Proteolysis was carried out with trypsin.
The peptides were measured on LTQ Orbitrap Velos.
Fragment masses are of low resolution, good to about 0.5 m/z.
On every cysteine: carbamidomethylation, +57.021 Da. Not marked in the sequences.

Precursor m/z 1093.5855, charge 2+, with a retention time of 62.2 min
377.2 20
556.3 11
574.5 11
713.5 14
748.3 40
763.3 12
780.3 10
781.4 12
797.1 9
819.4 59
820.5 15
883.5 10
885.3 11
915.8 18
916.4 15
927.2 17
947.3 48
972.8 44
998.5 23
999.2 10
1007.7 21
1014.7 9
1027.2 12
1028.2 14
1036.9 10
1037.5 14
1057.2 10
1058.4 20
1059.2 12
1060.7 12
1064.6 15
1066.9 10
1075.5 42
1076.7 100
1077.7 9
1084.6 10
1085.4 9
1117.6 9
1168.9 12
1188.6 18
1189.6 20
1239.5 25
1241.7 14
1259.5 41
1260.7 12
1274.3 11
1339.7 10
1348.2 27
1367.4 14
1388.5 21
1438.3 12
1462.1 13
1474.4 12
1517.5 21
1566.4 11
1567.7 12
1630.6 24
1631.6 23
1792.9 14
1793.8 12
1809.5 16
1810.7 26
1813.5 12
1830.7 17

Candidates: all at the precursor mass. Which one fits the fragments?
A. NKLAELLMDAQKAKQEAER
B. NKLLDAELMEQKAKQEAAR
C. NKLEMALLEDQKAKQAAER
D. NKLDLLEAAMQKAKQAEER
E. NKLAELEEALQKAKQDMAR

Choice E (NKLAELEEALQKAKQDMAR). Matched b and y fragment ions: 9 for A, 6 for B, 5 for C, 5 for D and 21 for E.

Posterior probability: 0.99
Fragment matches:
m/z 819.4: y7
m/z 947.3: y8
m/z 972.8: y17 2+
m/z 1075.5: y9
m/z 1259.5: y11
m/z 748.3: y6
m/z 1239.5: b11
m/z 1630.6: y14
m/z 1631.6: y14 M+1
m/z 998.5: b9
m/z 1517.5: y13
m/z 1388.5: y12
m/z 1058.4: y9-NH3
m/z 377.2: y3
m/z 915.8: y16 2+
m/z 1188.6: y10
m/z 927.2: b8
m/z 1830.7: y16
m/z 820.5: y7 M+1
m/z 1367.4: b12
m/z 1792.9: b16-NH3
m/z 1260.7: y11 M+1
m/z 1059.2: y9-NH3 M+1
m/z 1793.8: b16-NH3 M+1
m/z 781.4: b7-NH3
m/z 556.3: b5 or b10 2+
m/z 1084.6: p-H2O 2+
m/z 780.3: b7-H2O